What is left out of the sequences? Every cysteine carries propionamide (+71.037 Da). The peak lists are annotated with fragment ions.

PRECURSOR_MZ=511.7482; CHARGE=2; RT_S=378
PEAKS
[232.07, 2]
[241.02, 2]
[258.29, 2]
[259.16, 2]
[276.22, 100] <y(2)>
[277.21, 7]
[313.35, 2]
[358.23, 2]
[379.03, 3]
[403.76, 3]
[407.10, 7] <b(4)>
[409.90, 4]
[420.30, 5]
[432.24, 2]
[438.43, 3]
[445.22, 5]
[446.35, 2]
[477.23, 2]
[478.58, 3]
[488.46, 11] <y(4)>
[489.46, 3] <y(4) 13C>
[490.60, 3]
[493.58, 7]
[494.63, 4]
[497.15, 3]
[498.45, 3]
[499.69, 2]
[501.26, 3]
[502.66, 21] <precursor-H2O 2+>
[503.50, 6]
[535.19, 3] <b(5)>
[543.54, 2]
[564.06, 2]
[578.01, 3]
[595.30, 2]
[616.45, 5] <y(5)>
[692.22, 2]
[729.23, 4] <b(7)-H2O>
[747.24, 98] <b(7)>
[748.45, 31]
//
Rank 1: FGSDKPDTR [confident]
Calculated monoisotopic mass: 1021.4829 Da | Precursor error: -1.0 ppm | Intensity explained: 67% | Bonds covered: 3 of 8 | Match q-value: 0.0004 | Species: Eubacterium maltosivorans | Order taken from the database: F1-D4, P6-D7, T8-R9

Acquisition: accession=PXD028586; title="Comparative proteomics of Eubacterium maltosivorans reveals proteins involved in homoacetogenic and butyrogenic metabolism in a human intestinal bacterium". In terms of species, the sample is from Eubacterium maltosivorans. Eubacterium maltosivorans, a human intestinal acetogen, was grown on lactate plus acetate, on H2/CO2, or on glucose to find proteins involved in lactate use and in the Wood-Ljungdahl pathway. Cell proteomes from each growth condition (three biological replicates each) were compared. Conditions of this sample: material: cells; time: late exponential phase. The peptides result from digestion with trypsin. Fragmentation was carried out by CID, with LTQ Orbitrap as the instrument. Low-resolution MS/MS; allow 0.5 m/z on fragment masses.